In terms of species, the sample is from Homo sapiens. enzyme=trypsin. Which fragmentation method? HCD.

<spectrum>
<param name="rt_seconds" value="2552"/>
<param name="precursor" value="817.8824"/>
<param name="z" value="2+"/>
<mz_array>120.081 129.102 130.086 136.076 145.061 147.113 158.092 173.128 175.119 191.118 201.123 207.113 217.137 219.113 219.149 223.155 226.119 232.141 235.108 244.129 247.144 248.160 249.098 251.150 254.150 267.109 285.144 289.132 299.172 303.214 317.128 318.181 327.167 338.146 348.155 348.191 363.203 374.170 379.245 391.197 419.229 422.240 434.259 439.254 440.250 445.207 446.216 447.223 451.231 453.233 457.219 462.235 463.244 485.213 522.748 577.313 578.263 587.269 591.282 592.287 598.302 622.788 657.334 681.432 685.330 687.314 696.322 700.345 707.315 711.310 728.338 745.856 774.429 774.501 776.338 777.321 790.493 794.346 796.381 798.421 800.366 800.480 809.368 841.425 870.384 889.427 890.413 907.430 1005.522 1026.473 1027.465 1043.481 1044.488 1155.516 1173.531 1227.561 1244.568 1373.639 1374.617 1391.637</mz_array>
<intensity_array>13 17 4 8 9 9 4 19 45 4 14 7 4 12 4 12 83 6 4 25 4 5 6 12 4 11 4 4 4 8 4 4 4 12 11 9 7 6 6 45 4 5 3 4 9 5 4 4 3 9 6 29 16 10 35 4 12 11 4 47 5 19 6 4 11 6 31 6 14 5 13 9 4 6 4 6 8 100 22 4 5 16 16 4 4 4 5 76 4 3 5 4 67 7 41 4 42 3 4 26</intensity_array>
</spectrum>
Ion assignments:
y1 175.119
y2 303.214
y3 463.244
y4 592.287
y5 707.315
y6 794.346
y7 907.430
y8 1044.488
y8++ 522.748
y9 1173.531
y9++ 587.269
y10 1244.568
y10++ 622.788
y11 1391.637
y11++ 696.322
y12++ 745.856
b1 145.061
b2 244.129
b3 391.197
b4 462.235
b5 591.282
b6 728.338
b7 841.425
b9 1043.481
y1-NH3 158.092
y3-NH3 446.216
y6-H2O 776.338
y6-NH3 777.321
y7-H2O 889.427
y8-H2O 1026.473
y8-NH3 1027.465
y9-H2O 1155.516
y9-H2O++ 578.263
y11-NH3 1374.617
y11-H2O++ 687.314
b2-H2O 226.119
a3 363.203
a6 700.345
prec-NH3++ 809.368
internal IS-CO 173.128
internal FA-CO 191.118
internal IS 201.123
internal FA 219.113
internal VF-CO 219.149
internal HI-CO 223.155
internal VF 247.144
internal EH-H2O 249.098
internal HI 251.150
internal EH 267.109
internal C[Carbamidomethyl]K 289.132
internal VFA 318.181
internal AEH 338.146
internal FAE 348.155
internal VFAE 447.223
internal AEHI 451.231
internal FAEH 485.213
immonium F 120.081
Sequence: [Carbamyl]-TVFAEHISDEC[Carbamidomethyl]KR (99%)
Modifications: carbamylation on the N-terminus and carbamidomethylation on C11
Calculated mass: 1633.7519 Da
Precursor mass error: -1.0 ppm
Intensity explained: 80%
Source protein: Large ribosomal subunit protein uL3 (RPL3, P39023)
Protein positions: 104-116